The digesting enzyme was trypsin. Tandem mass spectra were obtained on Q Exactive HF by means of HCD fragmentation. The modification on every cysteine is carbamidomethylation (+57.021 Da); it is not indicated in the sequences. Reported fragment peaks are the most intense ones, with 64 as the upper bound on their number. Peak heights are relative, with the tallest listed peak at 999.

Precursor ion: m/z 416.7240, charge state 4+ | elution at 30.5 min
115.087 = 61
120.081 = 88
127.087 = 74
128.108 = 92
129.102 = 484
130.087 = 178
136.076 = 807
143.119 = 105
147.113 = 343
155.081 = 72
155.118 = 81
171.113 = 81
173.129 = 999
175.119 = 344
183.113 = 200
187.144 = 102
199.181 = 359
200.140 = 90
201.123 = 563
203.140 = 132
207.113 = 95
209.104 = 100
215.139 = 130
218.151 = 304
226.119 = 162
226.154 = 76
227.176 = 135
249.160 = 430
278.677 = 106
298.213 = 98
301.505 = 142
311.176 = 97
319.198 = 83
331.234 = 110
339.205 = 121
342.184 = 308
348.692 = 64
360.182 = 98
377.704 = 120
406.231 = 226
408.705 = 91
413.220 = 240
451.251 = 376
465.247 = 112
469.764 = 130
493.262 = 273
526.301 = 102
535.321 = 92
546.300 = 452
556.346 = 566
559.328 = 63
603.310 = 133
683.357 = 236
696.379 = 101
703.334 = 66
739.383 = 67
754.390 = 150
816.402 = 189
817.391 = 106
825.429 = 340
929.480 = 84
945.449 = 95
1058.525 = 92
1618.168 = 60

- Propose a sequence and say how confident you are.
  LKDRDMGIELSSTAK
Confidence in the match: 99%

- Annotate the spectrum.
  201.123 = y2-NH3; 129.102 = y1-H2O; 147.113 = y1; 218.151 = y2; 493.262 = y5; 406.231 = y4; 816.402 = b7; 130.087 = y1-NH3; 339.205 = b3-H2O; 465.247 = b8²⁺; 1058.525 = b9; 408.705 = b7²⁺; 200.140 = y2-H2O; 929.480 = b8; 319.198 = y3; 703.334 = y13-NH3²⁺